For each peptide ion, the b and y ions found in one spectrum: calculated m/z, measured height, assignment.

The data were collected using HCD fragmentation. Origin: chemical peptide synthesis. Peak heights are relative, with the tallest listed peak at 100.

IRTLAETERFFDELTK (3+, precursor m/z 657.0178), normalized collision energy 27
1. 147.113; 28 <y1>
2. 248.160; 36 <y2>
3. 270.192; 3 <b2>
4. 361.245; 13 <y3>
5. 490.287; 38 <y4>
6. 528.280; 9 <y8^2+>
7. 535.801; 6 <b9^2+>
8. 555.361; 2 <b5>
9. 605.314; 2 <y5>
10. 609.336; 2 <b10^2+>
11. 643.325; 27 <y10^2+>
12. 682.870; 4 <b11^2+>
13. 684.404; 16 <b6>
14. 707.846; 1 <y11^2+>
15. 740.383; 100 <b12^2+>
16. 743.365; 2 <y12^2+>
17. 752.383; 3 <y6>
18. 799.907; 2 <y13^2+>
19. 804.904; 81 <b13^2+>
20. 850.430; 12 <y14^2+>
21. 861.446; 77 <b14^2+>
22. 899.451; 4 <y7>
23. 911.970; 57 <b15^2+>
24. 914.494; 4 <b8>

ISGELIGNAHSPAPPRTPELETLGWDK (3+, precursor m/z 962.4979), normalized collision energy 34
1. 147.113; 20 <y1>
2. 201.123; 17 <b2>
3. 258.145; 9 <b3>
4. 262.140; 38 <y2>
5. 360.190; 3 <y6^2+>
6. 387.187; 100 <b4>
7. 448.219; 16 <y3>
8. 500.271; 37 <b5>
9. 505.241; 42 <y4>
10. 613.356; 5 <b6>
11. 618.325; 14 <y5>
12. 670.377; 2 <b7>
13. 719.372; 18 <y6>
14. 722.875; 2 <y12^2+>
15. 771.402; 5 <y13^2+>
16. 799.426; 3 <b16^2+>
17. 819.928; 31 <y14^2+>
18. 848.415; 4 <y7>
19. 855.457; 6 <b9>
20. 898.476; 3 <b18^2+>
21. 903.973; 33 <y16^2+>
22. 947.489; 42 <y17^2+>
23. 961.499; 6 <y8>
24. 992.516; 14 <b10>
25. 1016.018; 22 <y18^2+>
26. 1051.537; 13 <y19^2+>
27. 1079.548; 9 <b11>
28. 1084.061; 4 <b21^2+>
29. 1090.542; 3 <y9>
30. 1108.558; 9 <y20^2+>
31. 1134.585; 6 <b22^2+>
32. 1137.069; 62 <y21^2+>
33. 1187.594; 8 <y10>
34. 1193.611; 23 <y22^2+>
35. 1219.637; 5 <b24^2+>
36. 1247.638; 5 <b13>
37. 1250.153; 9 <y23^2+>
38. 1314.674; 3 <y24^2+>
39. 1343.185; 4 <y25^2+>
40. 1386.701; 5 <y26^2+>
41. 1638.849; 9 <y14>
42. 1806.938; 5 <y16>

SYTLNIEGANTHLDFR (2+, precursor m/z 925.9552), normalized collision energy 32
1. 175.119; 7 <y1>
2. 251.103; 30 <b2>
3. 322.187; 88 <y2>
4. 352.150; 40 <b3>
5. 437.214; 10 <y3>
6. 465.234; 4 <b4>
7. 550.298; 8 <y4>
8. 579.277; 6 <b5>
9. 580.278; 4 <y10^2+>
10. 636.820; 5 <y11^2+>
11. 687.357; 14 <y5>
12. 692.361; 6 <b6>
13. 693.842; 5 <y12^2+>
14. 750.384; 4 <y13^2+>
15. 788.405; 8 <y6>
16. 800.908; 3 <y14^2+>
17. 902.448; 19 <y7>
18. 973.485; 11 <y8>
19. 1030.506; 73 <y9>
20. 1159.549; 100 <y10>
21. 1272.633; 36 <y11>
22. 1301.612; 3 <b12>
23. 1386.676; 41 <y12>
24. 1499.760; 9 <y13>
25. 1529.723; 4 <b14>
26. 1600.808; 5 <y14>